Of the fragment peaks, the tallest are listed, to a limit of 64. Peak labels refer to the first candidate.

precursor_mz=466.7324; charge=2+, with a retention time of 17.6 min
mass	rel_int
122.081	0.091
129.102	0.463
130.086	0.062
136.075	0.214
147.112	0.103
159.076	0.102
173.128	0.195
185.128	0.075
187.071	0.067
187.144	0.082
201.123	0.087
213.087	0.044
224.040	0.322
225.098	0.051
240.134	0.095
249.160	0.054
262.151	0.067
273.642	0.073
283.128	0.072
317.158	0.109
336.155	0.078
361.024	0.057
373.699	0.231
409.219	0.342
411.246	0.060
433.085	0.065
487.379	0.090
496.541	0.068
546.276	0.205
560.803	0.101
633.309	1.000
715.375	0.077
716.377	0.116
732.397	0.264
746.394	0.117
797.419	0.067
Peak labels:
262.151,y2
409.219,y3
546.276,y4
273.642,y4 2+
633.309,y5
317.158,y5 2+
746.394,y6
373.699,y6 2+
187.071,b2
336.155,b6 2+
159.076,a2
173.128,internal IS-CO
185.128,internal AI
201.123,internal IS
225.098,internal SH
Best hit: DAISHFSR
Posterior probability: 0.99
Elemental formula: C40H61N13O13
Monoisotopic mass: 931.4512 Da
Precursor error: -1.0 ppm
Intensity explained: 52%
Backbone bonds with an ion: 5 of 7
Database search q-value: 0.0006
Protein match: Dynein heavy chain (SS50377_18281, V6LE55)
Position in protein: 2861-2868
Taxon: Spironucleus salmonicida

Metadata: The sample is from Spironucleus salmonicida. Digest: trypsin. Mass spectrometer: Orbitrap Fusion Lumos.